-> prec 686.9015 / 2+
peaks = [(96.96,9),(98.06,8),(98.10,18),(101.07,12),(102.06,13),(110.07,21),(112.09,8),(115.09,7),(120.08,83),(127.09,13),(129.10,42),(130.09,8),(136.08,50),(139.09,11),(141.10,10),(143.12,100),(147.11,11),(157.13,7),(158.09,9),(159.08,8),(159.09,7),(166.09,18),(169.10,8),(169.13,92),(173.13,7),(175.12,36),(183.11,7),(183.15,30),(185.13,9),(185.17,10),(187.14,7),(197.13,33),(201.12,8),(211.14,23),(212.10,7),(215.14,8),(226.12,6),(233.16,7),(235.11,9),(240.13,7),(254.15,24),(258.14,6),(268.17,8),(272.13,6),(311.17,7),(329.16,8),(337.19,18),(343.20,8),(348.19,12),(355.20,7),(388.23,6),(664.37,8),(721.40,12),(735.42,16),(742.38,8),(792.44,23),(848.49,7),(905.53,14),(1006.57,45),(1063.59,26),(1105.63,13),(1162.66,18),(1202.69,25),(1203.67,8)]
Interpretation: [+57.0215]-LPVGTIAYLVNR
Confidence in the match: 0.25
Close rivals: none of these (0.75)
Matched peaks: y1 at 175.12 | y3 at 388.23 | y5 at 664.37 | y6 at 735.42 | y7 at 848.49 | y9 at 1006.57 | y10 at 1105.63 | y11 at 1202.69 | b2 at 268.17 | y1-NH3 at 158.09 | y2-NH3 at 272.13 | a1 at 143.12 | int(VGT-H2O) at 240.13 | int(PVG) at 254.15 | int(VGT) at 258.14 | int(GTIA) at 343.20 | int(IAY) at 348.19 | int(PVGT) at 355.20 | imm(R-NH3) at 112.09 | imm(Y) at 136.08

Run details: The peptides result from digestion with trypsin. Fragment ions were generated by HCD.